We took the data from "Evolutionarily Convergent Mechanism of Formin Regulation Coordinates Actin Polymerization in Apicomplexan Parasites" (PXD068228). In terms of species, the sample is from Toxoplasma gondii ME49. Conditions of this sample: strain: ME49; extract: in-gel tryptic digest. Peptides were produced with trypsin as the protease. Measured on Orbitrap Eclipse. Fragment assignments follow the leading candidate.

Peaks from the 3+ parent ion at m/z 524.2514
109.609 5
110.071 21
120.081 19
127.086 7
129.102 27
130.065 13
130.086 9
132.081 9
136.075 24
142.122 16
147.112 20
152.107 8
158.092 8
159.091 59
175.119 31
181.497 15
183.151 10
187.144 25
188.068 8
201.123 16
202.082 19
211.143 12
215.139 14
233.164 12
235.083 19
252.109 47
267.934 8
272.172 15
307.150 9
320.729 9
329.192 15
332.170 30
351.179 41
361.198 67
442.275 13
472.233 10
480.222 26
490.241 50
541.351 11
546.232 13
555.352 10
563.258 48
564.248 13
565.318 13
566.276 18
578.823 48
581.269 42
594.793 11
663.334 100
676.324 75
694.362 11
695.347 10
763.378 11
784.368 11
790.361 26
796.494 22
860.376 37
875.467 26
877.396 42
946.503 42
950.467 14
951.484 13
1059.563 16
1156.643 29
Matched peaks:
| m/z | ion |
|---|---|
| 175.119 | y1 +R |
| 361.198 | y2 +W |
| 490.241 | y3 +E |
| 676.324 | y4 +W |
| 790.361 | y5 +N |
| 877.396 | y6 +S |
| 252.109 | b2 +NH |
| 351.179 | b3 +V |
| 480.222 | b4 +E |
| 581.269 | b5 +T |
| 694.362 | b6 +L |
| 158.092 | y1-NH3 |
| 472.233 | y3-H2O |
| 860.376 | y6-NH3 |
| 235.083 | b2-NH3 |
| 563.258 | b5-H2O |
| 564.248 | b5-NH3 |
| 763.378 | b7-H2O |
| 187.144 | int. TL-CO |
| 201.123 | int. LS |
| 202.082 | int. SN |
| 215.139 | int. TL |
| 110.071 | immonium H |
| 159.091 | immonium W |
Top hit: NHVETLSNWEWR 0.99
Error: -0.0 ppm; Explained intensity: 51%; Bond coverage: 10 of 11; Stretches of unproven order: N1-H2